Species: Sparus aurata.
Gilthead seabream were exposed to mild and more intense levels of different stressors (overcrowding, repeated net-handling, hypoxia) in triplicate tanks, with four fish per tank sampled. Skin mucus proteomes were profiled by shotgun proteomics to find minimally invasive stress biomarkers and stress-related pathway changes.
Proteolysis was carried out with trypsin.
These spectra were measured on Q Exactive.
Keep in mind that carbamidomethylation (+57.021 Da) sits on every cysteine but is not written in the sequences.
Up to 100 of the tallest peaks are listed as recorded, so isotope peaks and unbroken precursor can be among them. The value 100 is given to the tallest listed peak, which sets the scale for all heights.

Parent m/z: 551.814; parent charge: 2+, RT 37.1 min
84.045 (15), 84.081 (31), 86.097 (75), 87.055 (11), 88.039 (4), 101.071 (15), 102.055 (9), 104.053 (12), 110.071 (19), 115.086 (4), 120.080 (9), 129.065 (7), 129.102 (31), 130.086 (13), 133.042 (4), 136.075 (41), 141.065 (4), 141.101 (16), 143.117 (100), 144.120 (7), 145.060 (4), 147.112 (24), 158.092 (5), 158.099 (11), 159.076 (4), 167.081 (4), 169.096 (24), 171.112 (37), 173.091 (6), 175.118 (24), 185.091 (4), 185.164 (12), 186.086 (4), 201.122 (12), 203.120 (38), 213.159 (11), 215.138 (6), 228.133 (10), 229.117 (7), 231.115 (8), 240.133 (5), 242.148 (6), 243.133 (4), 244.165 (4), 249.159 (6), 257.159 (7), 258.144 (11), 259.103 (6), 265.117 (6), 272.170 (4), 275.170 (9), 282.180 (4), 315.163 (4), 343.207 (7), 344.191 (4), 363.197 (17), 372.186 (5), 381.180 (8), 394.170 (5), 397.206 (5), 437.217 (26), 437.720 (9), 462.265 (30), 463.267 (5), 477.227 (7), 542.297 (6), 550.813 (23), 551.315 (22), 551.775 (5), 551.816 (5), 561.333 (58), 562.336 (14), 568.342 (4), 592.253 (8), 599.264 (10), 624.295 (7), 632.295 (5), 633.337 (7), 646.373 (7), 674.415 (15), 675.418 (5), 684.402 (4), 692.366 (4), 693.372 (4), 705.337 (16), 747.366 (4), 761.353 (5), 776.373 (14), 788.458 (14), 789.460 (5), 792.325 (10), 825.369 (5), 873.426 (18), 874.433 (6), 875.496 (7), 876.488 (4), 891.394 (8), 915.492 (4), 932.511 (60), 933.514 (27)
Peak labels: y1 +R (175.118) | y3 +ST (363.197) | y4 +V (462.265) | y5 +V (561.333) | y6 +I (674.415) | y7 +N (788.458) | y8 +S (875.496) | y9 +G (932.511) | b2 +AV (171.112) | b3 +G (228.133) | b4 +S (315.163) | y1-NH3 (158.092) | y9-NH3 (915.492) | a2 (143.117) | precursor²⁺ (551.816) | int(GSN) (259.103) | int(GSNI) (372.186) | imm. L/I (86.097) | imm. N (87.055) | a2 isotope (144.120) | y4 isotope (463.267) | y5 isotope (562.336) | y6 isotope (675.418) | y7 isotope (789.460) | y9 isotope (933.514)
Call: AVGSNIVVSTR
How sure: almost certain, 99%
Modified residues: none
Elemental formula: C46H83N15O16
Monoisotopic mass: 1101.6142 Da
Intensity explained: 42%
Cleavages seen: 8 of 10
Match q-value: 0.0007
Protein: NADH-ubiquinone oxidoreductase 75 kDa subunit, mitochondrial (NDUFS1, A0A671UI22)
Organism: Sparus aurata
Observed mass: 1101.613 Da
Cleavage: one end was not made by the enzyme
Order not shown by the fragments: A1-V2, S9-T10